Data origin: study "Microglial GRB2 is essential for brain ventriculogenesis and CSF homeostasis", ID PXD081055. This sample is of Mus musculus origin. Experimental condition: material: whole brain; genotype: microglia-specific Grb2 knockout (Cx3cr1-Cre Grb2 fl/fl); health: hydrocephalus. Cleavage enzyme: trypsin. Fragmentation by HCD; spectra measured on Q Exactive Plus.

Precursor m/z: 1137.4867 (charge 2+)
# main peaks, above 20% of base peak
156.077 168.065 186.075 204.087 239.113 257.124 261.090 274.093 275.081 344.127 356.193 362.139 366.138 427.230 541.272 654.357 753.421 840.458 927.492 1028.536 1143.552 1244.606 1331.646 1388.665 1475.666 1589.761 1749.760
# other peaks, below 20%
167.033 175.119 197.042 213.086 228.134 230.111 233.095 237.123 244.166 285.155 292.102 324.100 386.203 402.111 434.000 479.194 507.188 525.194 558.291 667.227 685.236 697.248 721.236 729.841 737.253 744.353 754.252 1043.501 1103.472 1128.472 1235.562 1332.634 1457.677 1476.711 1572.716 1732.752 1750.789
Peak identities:
- 156.077: y1
- 257.124: y2
- 356.193: y3
- 427.230: y4
- 541.272: y5
- 654.357: y6
- 753.421: y7
- 840.458: y8
- 927.492: y9
- 1028.536: y10
- 1143.552: y11
- 1244.606: y12
- 1331.646: y13
- 1388.665: y14
- 1589.761: y16
- 1749.760: y17
- 261.090: b2
- 362.139: b3
- 525.194: b4
- 685.236: b5
- 239.113: y2-H2O
- 1457.677: y15-H2O
- 729.841: y15-NH3²⁺
- 1572.716: y16-NH3
- 1732.752: y17-NH3
- 344.127: b3-H2O
- 507.188: b4-H2O
- 667.227: b5-H2O
- 233.095: a2
- 1128.472: parent-H2O²⁺
- 228.134: int IN
- 275.081: int C[+57.0215]N
- 285.155: int NAV
- 324.100: int YC[+57.0215]
- 386.203: int NAVT
Peptide call: METYC[+57.0215]NSGSTDTSSVINAVTH (firm, 99%)
Mods: carbamidomethylation on C5
Chemical formula: C91H144N26O38S2
Theoretical neutral mass: 2272.9576 Da
Bonds covered: 18 of 20
Specificity: one end was not made by the enzyme